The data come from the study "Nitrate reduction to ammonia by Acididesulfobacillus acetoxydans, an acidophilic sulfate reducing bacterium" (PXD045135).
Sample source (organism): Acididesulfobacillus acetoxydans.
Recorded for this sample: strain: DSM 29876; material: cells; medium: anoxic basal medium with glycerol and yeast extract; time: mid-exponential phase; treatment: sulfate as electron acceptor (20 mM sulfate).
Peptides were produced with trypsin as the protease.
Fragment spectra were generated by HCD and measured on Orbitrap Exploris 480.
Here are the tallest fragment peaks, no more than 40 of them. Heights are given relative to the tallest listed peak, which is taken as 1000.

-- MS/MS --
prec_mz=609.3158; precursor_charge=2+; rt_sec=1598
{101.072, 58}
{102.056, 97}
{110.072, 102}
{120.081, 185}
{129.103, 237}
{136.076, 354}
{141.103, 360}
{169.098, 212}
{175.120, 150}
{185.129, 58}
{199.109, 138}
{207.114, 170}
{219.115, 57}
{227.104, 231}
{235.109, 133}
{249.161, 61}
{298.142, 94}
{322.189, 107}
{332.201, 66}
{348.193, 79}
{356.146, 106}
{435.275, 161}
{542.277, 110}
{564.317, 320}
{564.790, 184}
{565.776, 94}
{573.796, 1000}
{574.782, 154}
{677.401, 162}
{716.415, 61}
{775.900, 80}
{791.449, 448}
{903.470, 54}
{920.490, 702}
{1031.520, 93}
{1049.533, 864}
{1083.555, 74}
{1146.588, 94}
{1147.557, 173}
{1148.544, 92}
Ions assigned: [(175.120, "y1+"), (322.189, "y2+"), (435.275, "y3+"), (564.317, "y4+"), (677.401, "y5+"), (791.449, "y6+"), (920.490, "y7+"), (1049.533, "y8+"), (1146.588, "y9+"), (573.796, "y9++"), (169.098, "b2+"), (298.142, "b3+"), (903.470, "y7-NH3+"), (1031.520, "y8-H2O+"), (564.790, "y9-H2O++"), (141.103, "a2+"), (199.109, "int PE-CO"), (227.104, "int PE"), (356.146, "int PEE"), (102.056, "immonium E"), (120.081, "immonium F")]
First choice: APEENLELFR (prob. 99%)
PTMs: none; Formula: C54H84N14O18; Monoisotopic mass: 1216.6088 Da; Explained intensity: 72%; Bond coverage: 9 of 9; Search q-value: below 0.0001; Source protein: Glutamine--tRNA ligase (glnS, A0A8S0VX68); Residues: 159-168; Neutral mass: 1216.617 Da